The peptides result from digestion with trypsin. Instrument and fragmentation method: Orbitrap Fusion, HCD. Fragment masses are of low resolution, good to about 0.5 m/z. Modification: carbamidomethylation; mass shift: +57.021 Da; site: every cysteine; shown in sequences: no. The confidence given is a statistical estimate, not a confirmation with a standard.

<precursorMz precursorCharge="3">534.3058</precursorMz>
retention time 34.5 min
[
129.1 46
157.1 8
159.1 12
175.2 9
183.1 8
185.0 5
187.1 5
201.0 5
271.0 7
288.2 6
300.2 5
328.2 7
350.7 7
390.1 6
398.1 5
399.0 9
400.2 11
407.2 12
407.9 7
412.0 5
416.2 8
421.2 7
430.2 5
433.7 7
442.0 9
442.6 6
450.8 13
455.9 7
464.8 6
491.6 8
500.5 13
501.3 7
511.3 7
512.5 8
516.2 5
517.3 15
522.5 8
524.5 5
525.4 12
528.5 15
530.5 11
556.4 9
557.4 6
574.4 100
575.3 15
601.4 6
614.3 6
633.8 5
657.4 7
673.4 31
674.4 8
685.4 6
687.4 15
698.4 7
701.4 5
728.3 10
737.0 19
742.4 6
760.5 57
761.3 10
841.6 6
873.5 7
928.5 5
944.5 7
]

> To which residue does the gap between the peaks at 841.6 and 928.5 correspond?
The step is 86.9; serine (S) has residue mass 87.0 and matches it.

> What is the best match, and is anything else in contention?
* KVGDKEALSVGTQIR, very strong

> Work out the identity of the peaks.
175.2,y(1)
288.2,y(2)
400.2,b(4)
416.2,y(3)
421.2,b(8)²⁺
464.8,b(9)²⁺
511.3,b(5)-NH3
517.3,y(4)
556.4,y(5)-H2O
574.4,y(5)
575.3,y(5) M+1
601.4,y(11)²⁺
673.4,y(6)
674.4,y(6) M+1
687.4,y(13)²⁺
737.0,y(14)²⁺
742.4,y(7)-H2O
760.5,y(7)
761.3,y(7) M+1
841.6,b(8)
873.5,y(8)
928.5,b(9)
944.5,y(9)